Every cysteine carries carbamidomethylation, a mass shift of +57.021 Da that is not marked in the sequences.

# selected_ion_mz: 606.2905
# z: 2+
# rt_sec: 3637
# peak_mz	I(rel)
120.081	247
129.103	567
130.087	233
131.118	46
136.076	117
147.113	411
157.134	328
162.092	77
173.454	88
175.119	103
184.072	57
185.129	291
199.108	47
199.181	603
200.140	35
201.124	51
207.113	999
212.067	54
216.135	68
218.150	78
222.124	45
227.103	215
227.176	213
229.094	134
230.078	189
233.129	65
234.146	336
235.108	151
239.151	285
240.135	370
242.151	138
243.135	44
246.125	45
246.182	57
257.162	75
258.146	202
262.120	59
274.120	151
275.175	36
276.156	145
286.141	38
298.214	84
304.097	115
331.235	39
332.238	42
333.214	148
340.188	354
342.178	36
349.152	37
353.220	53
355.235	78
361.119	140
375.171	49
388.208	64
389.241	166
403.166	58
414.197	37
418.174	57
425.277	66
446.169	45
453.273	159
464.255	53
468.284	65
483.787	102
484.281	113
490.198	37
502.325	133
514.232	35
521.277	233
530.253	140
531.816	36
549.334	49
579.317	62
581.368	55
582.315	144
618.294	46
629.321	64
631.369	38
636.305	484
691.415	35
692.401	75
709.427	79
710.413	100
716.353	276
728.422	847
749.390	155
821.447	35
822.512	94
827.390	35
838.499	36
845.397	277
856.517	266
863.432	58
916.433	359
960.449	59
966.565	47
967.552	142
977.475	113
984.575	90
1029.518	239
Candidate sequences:
- SFNNLN(+0.98)GMVSK [99%]
Elemental formula: C51H82N14O18S; Calculated monoisotopic mass: 1210.5652 Da
Fragment assignments: y1 at 147.113, y2 at 234.146, y3 at 333.214, y4 at 464.255, y5 at 521.277, y6 at 636.305, y7 at 749.390, y8 at 863.432, y9 at 977.475, b2 at 235.108, b3 at 349.152, y1-H2O at 129.103, y1-NH3 at 130.087, y2-H2O at 216.135, y6-H2O at 618.294, y9-NH3 at 960.449, b4-NH3 at 446.169, a2 at 207.113, int. LN(+0.98)G at 286.141, int. N(+0.98)GM at 304.097, int. NNL at 342.178, int. GMVS at 375.171, int. N(+0.98)GMV at 403.166, imm. F at 120.081

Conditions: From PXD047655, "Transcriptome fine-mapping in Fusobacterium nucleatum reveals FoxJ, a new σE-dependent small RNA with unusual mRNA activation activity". The sample material stems from Fusobacterium nucleatum subsp. nucleatum ATCC 23726. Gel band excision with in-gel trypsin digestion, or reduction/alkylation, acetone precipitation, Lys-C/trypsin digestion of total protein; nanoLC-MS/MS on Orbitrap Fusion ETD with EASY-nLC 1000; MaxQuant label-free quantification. Experimental condition: strain: ATCC 23726; material: cells; genome: NZ_CP028109.1. Digestion: trypsin. The measurements used Orbitrap Fusion as the mass spectrometer and HCD for fragmentation.